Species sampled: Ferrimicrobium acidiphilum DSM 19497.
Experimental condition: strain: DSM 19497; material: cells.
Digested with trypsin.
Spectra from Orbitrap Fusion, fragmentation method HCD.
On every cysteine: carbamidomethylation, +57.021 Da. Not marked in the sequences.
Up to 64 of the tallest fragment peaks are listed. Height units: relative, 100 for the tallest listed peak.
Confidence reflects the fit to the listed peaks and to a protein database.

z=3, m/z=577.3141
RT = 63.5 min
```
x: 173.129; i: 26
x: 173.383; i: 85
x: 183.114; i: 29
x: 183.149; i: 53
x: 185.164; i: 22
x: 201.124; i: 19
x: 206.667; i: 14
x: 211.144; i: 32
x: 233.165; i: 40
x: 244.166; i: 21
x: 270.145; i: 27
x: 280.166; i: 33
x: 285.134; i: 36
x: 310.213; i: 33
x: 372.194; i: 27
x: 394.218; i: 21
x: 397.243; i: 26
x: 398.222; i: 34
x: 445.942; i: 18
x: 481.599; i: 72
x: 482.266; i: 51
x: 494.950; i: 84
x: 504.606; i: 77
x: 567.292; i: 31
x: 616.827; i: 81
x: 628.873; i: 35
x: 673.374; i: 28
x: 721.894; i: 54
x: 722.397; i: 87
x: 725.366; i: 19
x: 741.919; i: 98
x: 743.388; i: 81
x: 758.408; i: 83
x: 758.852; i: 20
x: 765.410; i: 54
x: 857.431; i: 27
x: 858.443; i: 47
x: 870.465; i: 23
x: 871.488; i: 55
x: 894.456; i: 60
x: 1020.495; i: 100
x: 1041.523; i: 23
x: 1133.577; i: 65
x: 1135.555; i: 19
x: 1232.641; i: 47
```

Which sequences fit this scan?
{"LSSPIVIYNPHQFSK": "99%"}

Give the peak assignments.
mz,ion
173.129,a_2
183.114,b_2-H2O
201.124,b_2
270.145,b_3-H2O
310.213,int(PIV)
372.194,y_6++
397.243,int(SPIV)
481.599,y_12+++
567.292,y_9++
616.827,y_10++
673.374,y_11++
721.894,y_12++
722.397,y_12++ iso1
725.366,y_6-H2O
743.388,y_6
765.410,y_13++
857.431,y_7
1020.495,y_8
1133.577,y_9
1232.641,y_10